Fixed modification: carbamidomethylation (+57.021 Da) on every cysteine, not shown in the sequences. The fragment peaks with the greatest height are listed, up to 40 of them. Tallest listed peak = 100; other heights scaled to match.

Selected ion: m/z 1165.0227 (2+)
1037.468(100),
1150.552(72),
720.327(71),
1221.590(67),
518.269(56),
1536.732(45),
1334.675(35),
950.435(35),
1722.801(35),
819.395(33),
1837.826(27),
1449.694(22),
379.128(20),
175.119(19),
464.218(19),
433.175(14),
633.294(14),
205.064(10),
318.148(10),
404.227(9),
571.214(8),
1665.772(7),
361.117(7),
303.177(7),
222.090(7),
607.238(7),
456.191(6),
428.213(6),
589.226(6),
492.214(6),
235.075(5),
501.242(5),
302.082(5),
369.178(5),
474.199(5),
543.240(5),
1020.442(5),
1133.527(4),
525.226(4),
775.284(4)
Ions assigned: {"y9": 1037.468, "y10": 1150.552, "y6": 720.327, "y11": 1221.590, "y4": 518.269, "y14": 1536.732, "y12": 1334.675, "y8": 950.435, "y16": 1722.801, "y7": 819.395, "y17": 1837.826, "y13": 1449.694, "b4": 379.128, "y1": 175.119, "a5": 464.218, "internal M[Oxidation]GLD": 433.175, "y5": 633.294, "internal M[Oxidation]G": 205.064, "internal M[Oxidation]GL": 318.148, "y3": 404.227, "y15": 1665.772, "b4-18": 361.117, "y2": 303.177, "b6": 607.238, "b5-64": 428.213, "b6-18": 589.226, "b5": 492.214, "internal SM[Oxidation]": 235.075, "y4-17": 501.242, "b5-18": 474.199, "b6-64": 543.240, "y9-17": 1020.442, "y10-17": 1133.527}
Best match: SSM[Oxidation]GLDGESDLALSMVSDNTQR
How sure: 99%
Also possible: none close
PTMs: oxidation on M3 | Calculated mass: 2328.0210 Da | Precursor mass error: +4.2 ppm | Share of listed intensity explained: 95% | Protein match: Protein sly1 homolog (LOC118282112, A0A2H1W8W1) | Organism: Spodoptera frugiperda

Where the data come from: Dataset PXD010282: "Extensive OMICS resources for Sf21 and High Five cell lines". Species in the dataset: Spodoptera frugiperda and Trichoplusia ni. Sample details: strain: Sf21; material: cells; extract: tryptic peptides, high pH reversed-phase prefractionated; method: MaxQuant Andromeda peak list, HCD FTMS. The peptides come from proteins digested with trypsin. The software merged each recognised isotope cluster into one peak at charge 1.